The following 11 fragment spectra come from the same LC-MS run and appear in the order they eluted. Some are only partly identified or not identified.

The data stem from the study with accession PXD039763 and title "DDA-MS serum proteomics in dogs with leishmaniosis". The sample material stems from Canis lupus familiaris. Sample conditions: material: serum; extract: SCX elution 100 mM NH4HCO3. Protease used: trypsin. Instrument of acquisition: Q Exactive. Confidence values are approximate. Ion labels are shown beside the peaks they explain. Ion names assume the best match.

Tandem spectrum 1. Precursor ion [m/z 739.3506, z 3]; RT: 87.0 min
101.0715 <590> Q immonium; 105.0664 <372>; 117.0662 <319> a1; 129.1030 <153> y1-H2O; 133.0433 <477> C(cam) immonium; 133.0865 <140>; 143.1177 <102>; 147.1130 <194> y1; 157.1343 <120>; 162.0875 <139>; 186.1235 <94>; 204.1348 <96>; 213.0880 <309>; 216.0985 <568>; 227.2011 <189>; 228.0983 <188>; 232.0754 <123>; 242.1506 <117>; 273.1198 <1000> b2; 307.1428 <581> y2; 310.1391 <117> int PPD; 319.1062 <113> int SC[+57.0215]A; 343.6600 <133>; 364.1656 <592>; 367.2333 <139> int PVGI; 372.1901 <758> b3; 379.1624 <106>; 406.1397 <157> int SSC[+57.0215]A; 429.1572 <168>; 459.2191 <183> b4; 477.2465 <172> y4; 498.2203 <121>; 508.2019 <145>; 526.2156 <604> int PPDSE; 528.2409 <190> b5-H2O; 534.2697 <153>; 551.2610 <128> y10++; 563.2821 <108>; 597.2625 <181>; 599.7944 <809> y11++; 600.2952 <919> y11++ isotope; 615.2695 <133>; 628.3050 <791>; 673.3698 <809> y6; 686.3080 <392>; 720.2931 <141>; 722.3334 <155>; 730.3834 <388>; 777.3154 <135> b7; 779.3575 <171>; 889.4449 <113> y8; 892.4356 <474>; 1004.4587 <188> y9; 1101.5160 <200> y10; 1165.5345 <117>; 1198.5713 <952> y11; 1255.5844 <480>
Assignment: [+57.0215]-SQVSSC[+57.0215]ALQPPDSEPVGIC[+57.0215]K, probability 70%
Observed mass: 2215.030 Da

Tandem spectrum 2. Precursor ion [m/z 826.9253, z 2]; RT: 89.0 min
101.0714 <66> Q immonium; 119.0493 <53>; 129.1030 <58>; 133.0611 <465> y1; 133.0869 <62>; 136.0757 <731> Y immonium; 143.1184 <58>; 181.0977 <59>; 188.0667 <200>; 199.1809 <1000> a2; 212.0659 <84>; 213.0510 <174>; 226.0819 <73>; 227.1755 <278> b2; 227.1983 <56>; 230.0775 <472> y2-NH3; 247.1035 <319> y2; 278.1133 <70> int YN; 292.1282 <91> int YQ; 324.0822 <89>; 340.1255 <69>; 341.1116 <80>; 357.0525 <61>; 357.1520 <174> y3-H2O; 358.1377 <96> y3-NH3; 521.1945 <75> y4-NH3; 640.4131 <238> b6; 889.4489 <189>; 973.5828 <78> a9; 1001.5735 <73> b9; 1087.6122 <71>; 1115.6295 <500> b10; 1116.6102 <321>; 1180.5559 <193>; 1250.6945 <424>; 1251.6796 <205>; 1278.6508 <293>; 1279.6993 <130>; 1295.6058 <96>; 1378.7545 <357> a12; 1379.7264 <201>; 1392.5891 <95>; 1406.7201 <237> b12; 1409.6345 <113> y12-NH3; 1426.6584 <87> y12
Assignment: IISGLRPTYNYQNN, probability 90%
Molecular formula: C73H113N21O23 | Precursor error: +2.6 ppm | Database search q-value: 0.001 | Observed mass: 1651.836 Da

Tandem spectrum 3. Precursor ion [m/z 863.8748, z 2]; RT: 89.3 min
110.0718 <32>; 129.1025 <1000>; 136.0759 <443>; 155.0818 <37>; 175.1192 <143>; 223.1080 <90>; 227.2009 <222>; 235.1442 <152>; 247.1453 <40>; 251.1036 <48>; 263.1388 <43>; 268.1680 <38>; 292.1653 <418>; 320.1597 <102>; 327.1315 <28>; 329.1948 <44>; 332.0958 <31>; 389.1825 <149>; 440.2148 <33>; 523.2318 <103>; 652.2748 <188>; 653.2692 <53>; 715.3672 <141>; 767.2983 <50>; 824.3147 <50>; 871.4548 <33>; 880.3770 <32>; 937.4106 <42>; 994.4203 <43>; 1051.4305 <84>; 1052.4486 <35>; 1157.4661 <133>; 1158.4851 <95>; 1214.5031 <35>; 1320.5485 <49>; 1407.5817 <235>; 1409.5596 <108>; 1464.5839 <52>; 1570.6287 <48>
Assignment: none found
Observed mass: 1725.735 Da

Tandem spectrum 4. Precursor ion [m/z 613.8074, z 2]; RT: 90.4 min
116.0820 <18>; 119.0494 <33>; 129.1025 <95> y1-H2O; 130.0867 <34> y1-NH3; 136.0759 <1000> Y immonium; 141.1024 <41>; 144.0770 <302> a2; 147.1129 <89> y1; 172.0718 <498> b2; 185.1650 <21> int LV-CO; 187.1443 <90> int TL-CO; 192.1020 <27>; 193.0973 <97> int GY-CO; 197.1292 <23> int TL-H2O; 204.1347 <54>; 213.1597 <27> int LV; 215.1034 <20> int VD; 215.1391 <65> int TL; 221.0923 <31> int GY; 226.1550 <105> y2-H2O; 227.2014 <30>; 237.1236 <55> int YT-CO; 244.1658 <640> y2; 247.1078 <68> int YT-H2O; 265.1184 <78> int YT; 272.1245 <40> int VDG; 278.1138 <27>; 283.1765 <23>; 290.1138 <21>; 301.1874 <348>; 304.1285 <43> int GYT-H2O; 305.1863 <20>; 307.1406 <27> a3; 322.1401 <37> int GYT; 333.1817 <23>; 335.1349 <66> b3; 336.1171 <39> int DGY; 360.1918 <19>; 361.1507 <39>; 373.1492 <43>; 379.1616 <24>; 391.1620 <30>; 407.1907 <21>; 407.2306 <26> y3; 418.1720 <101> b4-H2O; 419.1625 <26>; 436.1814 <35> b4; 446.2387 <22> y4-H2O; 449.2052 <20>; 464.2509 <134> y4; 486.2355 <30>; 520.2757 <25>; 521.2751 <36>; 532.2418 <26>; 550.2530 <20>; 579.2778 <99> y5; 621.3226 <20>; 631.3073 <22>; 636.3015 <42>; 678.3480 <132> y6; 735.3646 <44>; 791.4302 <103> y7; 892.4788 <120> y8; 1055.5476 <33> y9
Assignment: [+57.0215]-GGYTLVDGYPK, probability 70%
Observed mass: 1225.600 Da

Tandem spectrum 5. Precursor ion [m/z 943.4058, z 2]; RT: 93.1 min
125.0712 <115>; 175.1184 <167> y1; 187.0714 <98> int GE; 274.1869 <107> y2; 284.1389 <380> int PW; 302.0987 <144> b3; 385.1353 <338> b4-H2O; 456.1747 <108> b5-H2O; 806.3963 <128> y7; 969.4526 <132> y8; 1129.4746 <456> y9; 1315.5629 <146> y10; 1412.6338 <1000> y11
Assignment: DGETAPWC[+57.0215]YTTNSEVR, probability 99%
Molecular formula: C79H116N22O30S | Precursor error: +1.2 ppm | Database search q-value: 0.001 | Observed mass: 1884.797 Da

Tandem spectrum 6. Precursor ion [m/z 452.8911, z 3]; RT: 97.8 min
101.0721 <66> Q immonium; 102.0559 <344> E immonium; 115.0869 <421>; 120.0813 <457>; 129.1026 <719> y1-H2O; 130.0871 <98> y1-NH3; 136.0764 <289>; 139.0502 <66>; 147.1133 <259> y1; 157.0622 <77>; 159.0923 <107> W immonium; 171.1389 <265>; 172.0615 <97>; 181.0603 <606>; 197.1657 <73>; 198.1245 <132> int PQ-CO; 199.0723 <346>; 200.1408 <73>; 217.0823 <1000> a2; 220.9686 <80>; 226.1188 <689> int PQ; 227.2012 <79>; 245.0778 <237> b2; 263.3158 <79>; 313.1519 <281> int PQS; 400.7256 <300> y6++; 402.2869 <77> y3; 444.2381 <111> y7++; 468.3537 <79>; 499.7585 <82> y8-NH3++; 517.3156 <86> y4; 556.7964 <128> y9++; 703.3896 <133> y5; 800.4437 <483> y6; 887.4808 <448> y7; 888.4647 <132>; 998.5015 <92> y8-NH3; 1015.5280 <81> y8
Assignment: DEPQSPWDRVK, probability 99%
Molecular formula: C59H89N17O20 | Precursor error: +3.3 ppm | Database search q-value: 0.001 | Observed mass: 1355.651 Da

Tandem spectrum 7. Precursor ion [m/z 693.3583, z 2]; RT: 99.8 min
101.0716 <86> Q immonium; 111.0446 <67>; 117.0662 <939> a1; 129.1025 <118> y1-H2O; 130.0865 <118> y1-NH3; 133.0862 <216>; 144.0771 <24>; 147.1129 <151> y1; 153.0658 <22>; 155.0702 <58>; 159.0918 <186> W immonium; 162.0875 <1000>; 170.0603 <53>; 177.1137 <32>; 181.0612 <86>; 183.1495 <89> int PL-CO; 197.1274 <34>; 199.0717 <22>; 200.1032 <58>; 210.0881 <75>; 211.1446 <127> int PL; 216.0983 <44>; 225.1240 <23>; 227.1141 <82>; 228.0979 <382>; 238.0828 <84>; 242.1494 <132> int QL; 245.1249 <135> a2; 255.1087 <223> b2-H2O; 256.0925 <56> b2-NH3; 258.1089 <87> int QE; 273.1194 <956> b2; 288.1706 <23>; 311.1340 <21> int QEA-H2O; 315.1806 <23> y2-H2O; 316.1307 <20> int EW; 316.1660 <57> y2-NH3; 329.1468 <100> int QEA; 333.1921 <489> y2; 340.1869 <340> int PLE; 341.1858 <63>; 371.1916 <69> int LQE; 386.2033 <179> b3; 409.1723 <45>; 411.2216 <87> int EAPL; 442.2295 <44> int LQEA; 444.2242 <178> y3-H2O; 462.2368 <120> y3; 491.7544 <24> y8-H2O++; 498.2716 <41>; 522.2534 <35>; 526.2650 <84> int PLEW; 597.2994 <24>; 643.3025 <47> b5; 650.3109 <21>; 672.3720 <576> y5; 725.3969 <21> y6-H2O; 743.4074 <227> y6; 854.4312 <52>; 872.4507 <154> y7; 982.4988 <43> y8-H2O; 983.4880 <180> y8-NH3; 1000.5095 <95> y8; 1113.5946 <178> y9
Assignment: [+57.0215]-SQLQEAPLEWK, probability 75%
Observed mass: 1384.702 Da

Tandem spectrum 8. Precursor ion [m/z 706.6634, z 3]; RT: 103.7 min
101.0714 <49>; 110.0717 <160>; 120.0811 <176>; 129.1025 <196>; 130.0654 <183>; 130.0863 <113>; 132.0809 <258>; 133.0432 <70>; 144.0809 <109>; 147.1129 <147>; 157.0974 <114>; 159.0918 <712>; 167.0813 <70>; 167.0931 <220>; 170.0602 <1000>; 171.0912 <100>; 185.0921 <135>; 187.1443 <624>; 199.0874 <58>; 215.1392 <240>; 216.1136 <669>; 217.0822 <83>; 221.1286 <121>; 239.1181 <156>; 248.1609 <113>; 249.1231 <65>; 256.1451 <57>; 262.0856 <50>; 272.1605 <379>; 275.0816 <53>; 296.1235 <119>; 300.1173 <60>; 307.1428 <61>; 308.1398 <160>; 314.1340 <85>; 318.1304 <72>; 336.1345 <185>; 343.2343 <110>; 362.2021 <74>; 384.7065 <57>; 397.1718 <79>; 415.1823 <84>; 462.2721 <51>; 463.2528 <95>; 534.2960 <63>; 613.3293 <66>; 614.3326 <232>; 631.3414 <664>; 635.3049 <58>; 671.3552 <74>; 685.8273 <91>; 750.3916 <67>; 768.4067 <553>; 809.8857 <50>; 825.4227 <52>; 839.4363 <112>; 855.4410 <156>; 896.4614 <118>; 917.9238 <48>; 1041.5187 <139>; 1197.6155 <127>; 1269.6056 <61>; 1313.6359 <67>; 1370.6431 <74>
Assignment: not identified
Observed mass: 2116.968 Da

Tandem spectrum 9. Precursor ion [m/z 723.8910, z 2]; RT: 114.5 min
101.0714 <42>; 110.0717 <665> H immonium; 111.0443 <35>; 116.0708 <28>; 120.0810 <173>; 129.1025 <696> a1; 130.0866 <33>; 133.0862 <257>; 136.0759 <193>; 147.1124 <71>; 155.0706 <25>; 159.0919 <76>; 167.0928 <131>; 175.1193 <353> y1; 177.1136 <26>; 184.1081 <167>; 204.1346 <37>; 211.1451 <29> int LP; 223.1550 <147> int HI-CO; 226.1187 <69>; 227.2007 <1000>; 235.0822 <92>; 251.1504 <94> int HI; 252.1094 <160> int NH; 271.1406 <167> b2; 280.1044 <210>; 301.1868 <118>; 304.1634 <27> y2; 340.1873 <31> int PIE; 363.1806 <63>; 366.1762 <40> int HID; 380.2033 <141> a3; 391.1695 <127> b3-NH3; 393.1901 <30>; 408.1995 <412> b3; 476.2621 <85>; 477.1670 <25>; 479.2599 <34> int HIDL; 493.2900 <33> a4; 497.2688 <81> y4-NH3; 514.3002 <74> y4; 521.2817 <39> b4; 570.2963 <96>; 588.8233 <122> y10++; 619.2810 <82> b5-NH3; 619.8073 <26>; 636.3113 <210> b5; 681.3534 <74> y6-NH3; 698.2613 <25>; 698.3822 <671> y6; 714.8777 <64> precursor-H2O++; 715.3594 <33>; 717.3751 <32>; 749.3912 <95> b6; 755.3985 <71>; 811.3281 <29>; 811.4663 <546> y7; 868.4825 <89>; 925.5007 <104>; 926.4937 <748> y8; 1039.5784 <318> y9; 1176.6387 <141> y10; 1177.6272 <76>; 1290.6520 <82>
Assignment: [+57.0215]-VNHIDLPSPIER, probability 70%
Observed mass: 1445.767 Da

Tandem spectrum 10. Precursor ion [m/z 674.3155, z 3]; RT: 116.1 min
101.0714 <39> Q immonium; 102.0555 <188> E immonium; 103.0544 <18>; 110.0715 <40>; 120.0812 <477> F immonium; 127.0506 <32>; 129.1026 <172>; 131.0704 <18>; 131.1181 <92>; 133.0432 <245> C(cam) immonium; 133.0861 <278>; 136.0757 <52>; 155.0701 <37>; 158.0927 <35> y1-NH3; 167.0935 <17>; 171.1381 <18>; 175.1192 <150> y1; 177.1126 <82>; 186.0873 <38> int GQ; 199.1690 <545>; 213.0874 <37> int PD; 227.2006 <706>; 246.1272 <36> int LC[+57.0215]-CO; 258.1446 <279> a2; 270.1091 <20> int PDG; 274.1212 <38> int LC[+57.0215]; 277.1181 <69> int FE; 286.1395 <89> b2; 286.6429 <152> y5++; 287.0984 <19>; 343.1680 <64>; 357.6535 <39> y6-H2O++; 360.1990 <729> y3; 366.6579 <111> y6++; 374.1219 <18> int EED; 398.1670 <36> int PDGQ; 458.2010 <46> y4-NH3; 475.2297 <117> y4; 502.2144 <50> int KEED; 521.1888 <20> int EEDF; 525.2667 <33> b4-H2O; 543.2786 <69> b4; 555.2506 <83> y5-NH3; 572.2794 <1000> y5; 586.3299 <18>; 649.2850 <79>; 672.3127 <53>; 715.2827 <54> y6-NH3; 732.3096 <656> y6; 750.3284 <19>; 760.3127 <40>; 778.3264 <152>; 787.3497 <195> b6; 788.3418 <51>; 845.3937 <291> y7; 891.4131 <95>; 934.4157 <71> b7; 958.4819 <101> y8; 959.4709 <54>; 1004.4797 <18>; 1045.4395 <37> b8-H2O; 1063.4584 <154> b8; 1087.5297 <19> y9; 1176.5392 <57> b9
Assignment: [+57.0215]-DLKEEDFELLC[+57.0215]PDGQR, probability 55%; or D[+57.0215]LKEEDFELLC[+57.0215]PDGQR, probability 15%
Observed mass: 2019.925 Da

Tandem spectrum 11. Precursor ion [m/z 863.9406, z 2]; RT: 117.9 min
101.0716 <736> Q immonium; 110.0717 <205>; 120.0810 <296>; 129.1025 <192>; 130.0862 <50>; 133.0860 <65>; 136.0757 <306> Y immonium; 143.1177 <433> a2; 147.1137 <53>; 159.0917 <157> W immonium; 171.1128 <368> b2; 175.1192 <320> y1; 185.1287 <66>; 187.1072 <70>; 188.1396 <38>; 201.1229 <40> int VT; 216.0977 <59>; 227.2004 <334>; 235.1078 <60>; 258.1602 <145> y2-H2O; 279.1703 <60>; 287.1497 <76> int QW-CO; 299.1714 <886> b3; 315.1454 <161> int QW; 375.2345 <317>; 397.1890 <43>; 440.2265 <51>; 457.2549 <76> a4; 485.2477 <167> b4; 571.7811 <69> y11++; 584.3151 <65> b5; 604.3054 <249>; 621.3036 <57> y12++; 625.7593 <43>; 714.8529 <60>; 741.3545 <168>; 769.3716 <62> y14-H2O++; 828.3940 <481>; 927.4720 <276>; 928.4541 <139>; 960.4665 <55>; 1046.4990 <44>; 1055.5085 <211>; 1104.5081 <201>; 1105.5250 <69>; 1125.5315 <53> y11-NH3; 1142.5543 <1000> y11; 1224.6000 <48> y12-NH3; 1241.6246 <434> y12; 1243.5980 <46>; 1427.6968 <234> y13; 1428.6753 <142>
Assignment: GLQWVTYISNGGSSTR picked at isotope +1, probability 30%
Observed mass: 1725.867 Da (M+1 peak)